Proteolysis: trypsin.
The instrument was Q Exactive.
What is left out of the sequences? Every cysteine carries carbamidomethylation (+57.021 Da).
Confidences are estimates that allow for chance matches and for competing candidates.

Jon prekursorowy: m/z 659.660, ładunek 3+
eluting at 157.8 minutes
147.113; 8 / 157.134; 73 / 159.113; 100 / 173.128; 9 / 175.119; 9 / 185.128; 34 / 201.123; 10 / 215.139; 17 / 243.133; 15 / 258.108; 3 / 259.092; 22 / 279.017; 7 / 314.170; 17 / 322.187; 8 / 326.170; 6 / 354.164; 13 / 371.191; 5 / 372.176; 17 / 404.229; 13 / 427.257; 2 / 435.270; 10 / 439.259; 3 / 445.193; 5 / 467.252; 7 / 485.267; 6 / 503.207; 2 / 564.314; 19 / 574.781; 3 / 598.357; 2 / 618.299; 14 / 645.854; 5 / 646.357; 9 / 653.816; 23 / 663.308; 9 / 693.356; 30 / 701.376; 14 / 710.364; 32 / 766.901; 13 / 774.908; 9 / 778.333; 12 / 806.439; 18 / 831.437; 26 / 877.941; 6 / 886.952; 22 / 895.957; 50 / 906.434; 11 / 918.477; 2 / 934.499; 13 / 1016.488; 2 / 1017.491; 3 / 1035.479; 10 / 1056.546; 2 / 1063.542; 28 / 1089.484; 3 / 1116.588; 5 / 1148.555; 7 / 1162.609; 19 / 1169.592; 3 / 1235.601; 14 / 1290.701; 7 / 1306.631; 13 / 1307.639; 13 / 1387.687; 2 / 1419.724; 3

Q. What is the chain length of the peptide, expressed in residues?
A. Length: 18 residues.

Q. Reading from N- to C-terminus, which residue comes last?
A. Lysine (K)

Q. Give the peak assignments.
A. y1 147.113; a2 159.113; y2-NH3 201.123; int(EI-CO) 215.139; int(EI) 243.133; int(EE) 259.092; int(EEI-H2O) 354.164; int(EEI) 372.176; y3 404.229; b4 445.193; y10^2 574.781; y11^2 618.299; y12^2 653.816; y6 663.308; y13^2 710.364; y14^2 766.901; y7 778.333; y15^2 831.437; y16-H2O^2 886.952; y16^2 895.957; y8 906.434; y9 1035.479; y10 1148.555; y11 1235.601; y12 1306.631; y12 iso1 1307.639; y13 1419.724

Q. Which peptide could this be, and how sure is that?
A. SVEEILASLEKDGSDWAK
Est. probability: 90%
Likely co-fragmented peptide: AIEIEQKVEQLEEIFR, 3+, precursor 658.69. Ions: y1 175.119; b2 185.128; b3 314.170; y2 322.187; b4 427.257; y3 435.270; y4 564.314; y5 693.356; y6 806.439; y7 934.499; y8 1063.542; y9 1162.609; y10 1290.701